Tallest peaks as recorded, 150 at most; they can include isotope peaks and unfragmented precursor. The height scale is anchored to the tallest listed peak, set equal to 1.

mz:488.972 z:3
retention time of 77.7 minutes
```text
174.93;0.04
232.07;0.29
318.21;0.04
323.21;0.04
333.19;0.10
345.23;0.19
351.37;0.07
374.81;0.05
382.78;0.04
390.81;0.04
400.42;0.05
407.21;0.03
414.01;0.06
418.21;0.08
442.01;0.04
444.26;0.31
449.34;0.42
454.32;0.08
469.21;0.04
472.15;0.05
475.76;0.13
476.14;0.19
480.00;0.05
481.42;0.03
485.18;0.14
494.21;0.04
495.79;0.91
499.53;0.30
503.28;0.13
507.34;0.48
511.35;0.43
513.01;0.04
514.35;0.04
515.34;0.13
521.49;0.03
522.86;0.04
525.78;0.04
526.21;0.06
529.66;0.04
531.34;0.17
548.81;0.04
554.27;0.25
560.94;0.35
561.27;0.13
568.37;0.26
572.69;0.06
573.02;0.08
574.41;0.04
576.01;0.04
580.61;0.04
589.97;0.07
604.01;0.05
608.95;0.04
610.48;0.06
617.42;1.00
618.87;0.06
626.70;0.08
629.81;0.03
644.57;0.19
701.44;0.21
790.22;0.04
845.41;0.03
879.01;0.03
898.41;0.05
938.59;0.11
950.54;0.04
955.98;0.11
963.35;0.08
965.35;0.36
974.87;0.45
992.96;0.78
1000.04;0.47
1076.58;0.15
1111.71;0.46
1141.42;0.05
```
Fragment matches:
617.42 → b(12)²⁺
511.35 → b(10)²⁺
449.34 → y(9)²⁺
560.94 → b(11)²⁺
444.26 → y(4)
232.07 → y(2)
568.37 → b(5)
554.27 → y(11)-NH3²⁺ or y(11)-H2O²⁺
701.44 → y(7)
476.14 → b(9)²⁺
345.23 → y(3)
644.57 → y(6)
515.34 → y(5)
333.19 → b(6)²⁺
351.37 → y(7)²⁺
382.78 → b(7)²⁺
950.54 → b(9)
469.21 → b(4)
Sequences that fit:
#1 RIAQVPVGEAVLGR, 0.99
Share of listed intensity explained: 38%; Backbone bonds with an ion: 9 of 13; Species: Desulfonema magnum; Precursor neutral mass: 1463.894 Da

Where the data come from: The material is from Desulfonema magnum str. Montpellier. Experimental condition: material: cells; medium: fumarate; extract: whole-cell lysate, in-solution tryptic digest (shotgun). The protease here was trypsin. Source instrument: Bruker Daltonics amaZon series. Expect fragment mass errors of up to 0.5 m/z.